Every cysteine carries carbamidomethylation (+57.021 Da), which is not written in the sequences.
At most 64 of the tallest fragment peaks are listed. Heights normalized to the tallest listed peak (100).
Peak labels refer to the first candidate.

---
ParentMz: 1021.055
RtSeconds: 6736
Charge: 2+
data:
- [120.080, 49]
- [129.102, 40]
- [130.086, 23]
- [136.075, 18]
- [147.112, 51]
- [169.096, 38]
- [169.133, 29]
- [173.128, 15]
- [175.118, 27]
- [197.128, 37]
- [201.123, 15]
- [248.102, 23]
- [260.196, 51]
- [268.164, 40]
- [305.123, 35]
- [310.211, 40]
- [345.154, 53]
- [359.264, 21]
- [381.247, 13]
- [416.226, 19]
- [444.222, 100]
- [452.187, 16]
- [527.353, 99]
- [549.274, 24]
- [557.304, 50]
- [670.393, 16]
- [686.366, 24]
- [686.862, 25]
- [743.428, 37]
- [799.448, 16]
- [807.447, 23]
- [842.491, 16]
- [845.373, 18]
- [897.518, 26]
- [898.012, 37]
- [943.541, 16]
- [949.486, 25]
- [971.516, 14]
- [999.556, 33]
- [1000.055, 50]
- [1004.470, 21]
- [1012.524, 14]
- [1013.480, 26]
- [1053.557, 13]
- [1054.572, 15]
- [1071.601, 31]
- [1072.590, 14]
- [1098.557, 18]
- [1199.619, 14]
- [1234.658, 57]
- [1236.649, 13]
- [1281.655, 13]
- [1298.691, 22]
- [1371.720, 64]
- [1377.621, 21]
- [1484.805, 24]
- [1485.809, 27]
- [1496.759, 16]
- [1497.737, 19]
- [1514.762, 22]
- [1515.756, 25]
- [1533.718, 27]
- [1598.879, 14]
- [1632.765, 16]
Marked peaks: y1 (147.112), y2 (260.196), y3 (359.264), y5 (527.353), y7 (743.428), y8 (842.491), y9 (943.541), y10 (1071.601), y11 (1234.658), y12 (1371.720), y12^2 (686.366), y13 (1484.805), y14^2 (799.448), b2 (248.102), b3 (345.154), b4 (444.222), b5 (557.304), b6 (670.393), b7 (807.447), b10 (1199.619), b11 (1298.691), b13 (1514.762), y1-H2O (129.102), y1-NH3 (130.086), y10-NH3 (1054.572), b11-NH3 (1281.655), b13-H2O (1496.759), b13-NH3 (1497.737), a4 (416.226), internal PA (169.096), internal PV-CO (169.133), internal TV-CO (173.128), internal PV (197.128), internal TV (201.123), internal PAV (268.164), internal PVL (310.211), internal PAVI (381.247), immonium F (120.080), immonium Y (136.075), y12^2 isotope (686.862), y13 isotope (1485.809), b13 isotope (1515.756)
Peptide candidates:
1. (+43.01)-GFPVLLHYQTVSEPAVIK, probability 0.99
Mods: carbamylation on the N-terminus
Chemical formula: C96H149N23O26
Bonds covered: 14 of 17
Protein: HBS1-like protein (HBS1L, Q9Y450)
Organism: Homo sapiens
Order not fixed by the main ion series: G1-F2, S12-E13, P14-A15

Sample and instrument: Material from Homo sapiens was analysed. The peptides come from proteins digested with trypsin. Fragmentation mode: HCD.